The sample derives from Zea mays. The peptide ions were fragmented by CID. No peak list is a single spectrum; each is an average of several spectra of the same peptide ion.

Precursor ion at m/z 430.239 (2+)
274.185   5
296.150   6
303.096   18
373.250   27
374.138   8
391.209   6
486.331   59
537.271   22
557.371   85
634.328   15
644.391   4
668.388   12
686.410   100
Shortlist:
- (ac)-MEALVVR [secure]
Stretches of unproven order: V6-R7
Peak assignments:
ion	m/z
y6+	686.410
y5+	557.371
y4+	486.331
y3+	373.250
b2+	303.096
b3+	374.138
y2+	274.185